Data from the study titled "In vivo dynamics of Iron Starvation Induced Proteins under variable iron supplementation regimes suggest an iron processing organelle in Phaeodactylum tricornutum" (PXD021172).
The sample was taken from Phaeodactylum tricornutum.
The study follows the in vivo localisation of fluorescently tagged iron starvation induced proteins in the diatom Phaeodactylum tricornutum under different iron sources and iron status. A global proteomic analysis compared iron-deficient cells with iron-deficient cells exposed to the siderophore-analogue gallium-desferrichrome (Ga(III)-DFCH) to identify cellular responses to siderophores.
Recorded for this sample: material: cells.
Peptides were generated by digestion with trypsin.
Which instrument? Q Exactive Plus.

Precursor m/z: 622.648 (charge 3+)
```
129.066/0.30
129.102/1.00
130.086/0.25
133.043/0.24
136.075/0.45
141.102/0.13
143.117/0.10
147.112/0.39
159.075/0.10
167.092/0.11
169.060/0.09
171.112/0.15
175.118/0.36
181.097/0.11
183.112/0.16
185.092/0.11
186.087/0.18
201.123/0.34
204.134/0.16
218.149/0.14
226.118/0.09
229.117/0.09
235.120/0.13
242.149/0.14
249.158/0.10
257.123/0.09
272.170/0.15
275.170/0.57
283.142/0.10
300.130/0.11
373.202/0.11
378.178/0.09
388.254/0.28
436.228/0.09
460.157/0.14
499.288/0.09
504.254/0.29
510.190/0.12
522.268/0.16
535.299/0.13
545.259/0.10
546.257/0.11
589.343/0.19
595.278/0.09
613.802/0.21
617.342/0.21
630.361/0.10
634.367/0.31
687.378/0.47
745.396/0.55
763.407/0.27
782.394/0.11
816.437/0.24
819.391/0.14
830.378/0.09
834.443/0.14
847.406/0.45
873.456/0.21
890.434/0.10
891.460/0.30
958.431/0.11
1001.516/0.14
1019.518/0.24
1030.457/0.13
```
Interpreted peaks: 147.112 is y1 +K | 218.149 is y2 +A | 275.170 is y3 +G | 388.254 is y4 +I | 687.378 is y7 +GNQ | 847.406 is y8 +C(cam) | 229.117 is b2 +EV | 522.268 is b4 +VH(cam) | 763.407 is b6 +IQ | 834.443 is b7 +A | 891.460 is b8 +G | 1019.518 is b9 +Q | 129.102 is y1-H2O | 130.086 is y1-NH3 | 499.288 is y5-NH3 | 830.378 is y8-NH3 | 958.431 is y9-NH3 | 504.254 is b4-H2O | 617.342 is b5-H2O | 745.396 is b6-H2O | 373.202 is b6-H2O²⁺ | 816.437 is b7-H2O | 873.456 is b8-H2O | 1001.516 is b9-H2O | 201.123 is a2 | 129.066 is int AG | 143.117 is int IG-CO | 171.112 is int IG | 186.087 is int GQ | 242.149 is int IQ | 257.123 is int QAG | 300.130 is int GNQ | 436.228 is int H(cam)IQ | 460.157 is int QC(cam)GN | 535.299 is int VH(cam)IQ | 133.043 is immonium C(cam)
Candidates, best first: {"EVVH(cam)IQAGQC(cam)GNQIGAK": "60%", "E(cam)VVHIQAGQC(cam)GNQIGAK": "10%"}